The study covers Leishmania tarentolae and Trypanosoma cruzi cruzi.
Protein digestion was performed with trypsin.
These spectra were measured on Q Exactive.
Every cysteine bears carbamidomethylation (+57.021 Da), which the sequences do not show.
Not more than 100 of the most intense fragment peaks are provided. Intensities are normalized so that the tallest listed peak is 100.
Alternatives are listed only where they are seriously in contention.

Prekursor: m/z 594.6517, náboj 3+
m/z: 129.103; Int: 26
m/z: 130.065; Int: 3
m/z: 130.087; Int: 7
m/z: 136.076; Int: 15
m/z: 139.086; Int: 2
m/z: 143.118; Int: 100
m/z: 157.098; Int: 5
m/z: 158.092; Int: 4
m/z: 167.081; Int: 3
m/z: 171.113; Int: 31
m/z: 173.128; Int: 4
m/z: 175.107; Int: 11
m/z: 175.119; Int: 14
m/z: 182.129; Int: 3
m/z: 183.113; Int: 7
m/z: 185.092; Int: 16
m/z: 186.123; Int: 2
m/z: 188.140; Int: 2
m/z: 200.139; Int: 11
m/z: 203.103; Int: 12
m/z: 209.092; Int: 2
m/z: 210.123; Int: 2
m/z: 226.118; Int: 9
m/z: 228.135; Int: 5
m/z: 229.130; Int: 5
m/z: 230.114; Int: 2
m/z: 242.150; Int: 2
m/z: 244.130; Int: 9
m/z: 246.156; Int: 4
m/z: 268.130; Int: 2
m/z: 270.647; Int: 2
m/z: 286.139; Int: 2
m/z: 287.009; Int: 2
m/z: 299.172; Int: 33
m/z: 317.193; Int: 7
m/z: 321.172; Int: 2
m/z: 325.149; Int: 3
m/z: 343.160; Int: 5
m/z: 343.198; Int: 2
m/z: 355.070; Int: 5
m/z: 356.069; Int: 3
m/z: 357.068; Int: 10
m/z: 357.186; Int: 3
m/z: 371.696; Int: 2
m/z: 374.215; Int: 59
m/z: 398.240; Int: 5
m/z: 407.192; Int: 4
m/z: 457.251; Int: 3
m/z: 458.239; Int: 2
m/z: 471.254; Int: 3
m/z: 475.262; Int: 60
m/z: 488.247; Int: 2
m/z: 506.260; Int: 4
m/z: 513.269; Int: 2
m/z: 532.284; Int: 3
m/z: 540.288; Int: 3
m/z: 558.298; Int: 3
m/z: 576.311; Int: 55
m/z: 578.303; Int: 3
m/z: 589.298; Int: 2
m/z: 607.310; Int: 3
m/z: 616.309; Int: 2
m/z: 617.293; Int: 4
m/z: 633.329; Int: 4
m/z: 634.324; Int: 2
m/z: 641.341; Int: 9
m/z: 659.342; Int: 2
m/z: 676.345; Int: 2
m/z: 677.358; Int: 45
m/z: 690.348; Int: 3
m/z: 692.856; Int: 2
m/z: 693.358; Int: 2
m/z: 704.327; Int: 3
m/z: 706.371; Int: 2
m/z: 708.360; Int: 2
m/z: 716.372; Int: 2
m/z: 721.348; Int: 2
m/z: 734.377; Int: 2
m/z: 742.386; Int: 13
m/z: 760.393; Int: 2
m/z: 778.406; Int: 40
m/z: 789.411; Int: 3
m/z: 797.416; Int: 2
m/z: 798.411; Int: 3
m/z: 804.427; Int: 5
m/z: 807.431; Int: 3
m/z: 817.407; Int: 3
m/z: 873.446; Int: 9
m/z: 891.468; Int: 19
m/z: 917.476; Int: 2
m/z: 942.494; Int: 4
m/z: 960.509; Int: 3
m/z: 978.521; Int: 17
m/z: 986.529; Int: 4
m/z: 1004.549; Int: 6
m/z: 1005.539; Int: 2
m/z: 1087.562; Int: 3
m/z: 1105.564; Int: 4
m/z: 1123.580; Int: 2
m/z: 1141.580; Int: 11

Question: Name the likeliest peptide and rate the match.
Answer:
* GIQVDKYSLTTTTGAAR: 0.99

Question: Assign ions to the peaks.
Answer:
143.118: a2+
475.262: y5+
374.215: y4+
576.311: y6+
677.358: y7+
778.406: y8+
299.172: b3+
171.113: b2+
891.468: precursor++
978.521: y10+
185.092: int. TT-H2O
136.076: imm(Y)
175.119: y1+
742.386: y14++
203.103: int. TT
200.139: int. QV-CO
175.107: int. TT-CO
1141.580: y11+
244.130: int. DK
873.446: b8-H2O+
317.193: y3+
1004.549: b9+
804.427: b7+
343.160: int. QVD
228.135: int. QV
229.130: y2-NH3+
398.240: b4+
158.092: y1-NH3+
246.156: y2+
986.529: b9-H2O+
506.260: int. VDKY
407.192: int. DKY
357.186: y4-NH3+
471.254: int. QVDK
960.509: y10-H2O+
558.298: y6-H2O+
457.251: y5-H2O+
693.358: y13++ 13C
242.150: int. IQ
659.342: y7-H2O+
692.856: y13++
797.416: y15-H2O++
343.198: int. VDK
513.269: b5+
760.393: y8-H2O+
1123.580: y11-H2O+
458.239: y5-NH3+
230.114: int. TGA

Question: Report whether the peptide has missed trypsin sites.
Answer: Yes, 1; the enzyme did not cut after K6.

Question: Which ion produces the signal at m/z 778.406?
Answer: m/z 778.406 = y8+; the last 8 residues (TTTTGAAR), charge 1+.